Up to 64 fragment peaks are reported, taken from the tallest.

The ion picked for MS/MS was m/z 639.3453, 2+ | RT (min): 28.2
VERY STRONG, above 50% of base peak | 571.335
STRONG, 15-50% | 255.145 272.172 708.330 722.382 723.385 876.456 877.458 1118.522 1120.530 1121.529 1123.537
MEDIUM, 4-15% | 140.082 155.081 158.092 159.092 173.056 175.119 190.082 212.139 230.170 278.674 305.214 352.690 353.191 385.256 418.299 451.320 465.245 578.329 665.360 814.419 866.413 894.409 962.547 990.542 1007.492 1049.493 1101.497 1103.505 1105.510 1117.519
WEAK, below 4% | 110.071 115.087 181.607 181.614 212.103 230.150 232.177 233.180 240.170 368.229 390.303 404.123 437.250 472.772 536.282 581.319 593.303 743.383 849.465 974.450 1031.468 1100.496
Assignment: [+304.2071]-LC[+57.0215]SGPGIVGN
Est. probability: 75%
Observed mass: 1276.676 Da
What each peak is: 722.382 (b4) | 876.456 (b6) | 418.299 (b1) | 305.214 (cleaved tag) | 173.056 (y2-NH3) | 190.082 (y2) | 578.329 (b2) | 665.360 (b3) | 390.303 (a1)

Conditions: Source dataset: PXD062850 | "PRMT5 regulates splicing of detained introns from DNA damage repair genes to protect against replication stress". Species: Homo sapiens. Urea lysis, reduction and alkylation, chloroform-methanol precipitation, LysC/trypsin digestion, TMT labelling, basic pH reversed-phase fractionation (96 concatenated to 24, 12 analysed), LC-MS/MS on Orbitrap Eclipse. The protease used was trypsin. Instrument used: Orbitrap Eclipse. Fragmentation used: HCD.